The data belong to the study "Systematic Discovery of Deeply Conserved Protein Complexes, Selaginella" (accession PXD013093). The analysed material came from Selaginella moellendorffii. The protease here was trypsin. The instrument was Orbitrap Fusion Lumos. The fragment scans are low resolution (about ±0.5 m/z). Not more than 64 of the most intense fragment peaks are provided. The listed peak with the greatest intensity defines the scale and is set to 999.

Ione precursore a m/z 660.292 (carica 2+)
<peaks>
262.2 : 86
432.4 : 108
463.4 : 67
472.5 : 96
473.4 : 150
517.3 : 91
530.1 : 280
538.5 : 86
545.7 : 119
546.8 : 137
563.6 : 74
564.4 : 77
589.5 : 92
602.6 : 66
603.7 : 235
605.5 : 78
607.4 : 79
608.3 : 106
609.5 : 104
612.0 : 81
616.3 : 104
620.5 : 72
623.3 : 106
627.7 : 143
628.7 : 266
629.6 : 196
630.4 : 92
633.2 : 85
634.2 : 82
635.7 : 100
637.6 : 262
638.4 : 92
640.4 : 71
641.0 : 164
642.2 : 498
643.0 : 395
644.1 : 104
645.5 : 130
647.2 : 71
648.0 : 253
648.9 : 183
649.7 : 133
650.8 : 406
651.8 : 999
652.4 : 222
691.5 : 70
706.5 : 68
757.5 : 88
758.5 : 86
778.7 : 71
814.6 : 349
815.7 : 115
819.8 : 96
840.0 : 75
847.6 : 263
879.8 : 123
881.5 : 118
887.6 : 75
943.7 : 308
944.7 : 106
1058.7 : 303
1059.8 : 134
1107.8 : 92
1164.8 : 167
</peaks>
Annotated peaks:
473.4  y4
757.5  y7
814.6  y8
943.7  y9
472.5  y9(2+)
1058.7  y10
530.1  y10(2+)
603.7  y11(2+)
262.2  b2
563.6  b5
620.5  b6
691.5  b7
847.6  b8
1107.8  b10
1164.8  b11
463.4  y9-H2O(2+)
651.8  precursor-H2O(2+)
815.7  y8 isotope
1059.8  y10 isotope
Best match: NFDEGGARPYGH
Estimated probability: 99%
PTMs: none | Theoretical neutral mass: 1318.5691 Da | Share of listed intensity explained: 39% | Bonds covered: 10 of 11 | Source protein: 60S ribosomal protein L27 (SELMODRAFT_166700, D8QZM0) | Measured neutral mass: 1318.569 Da | Cleavage: one end was not made by the enzyme | Order not shown by the fragments: P9-Y10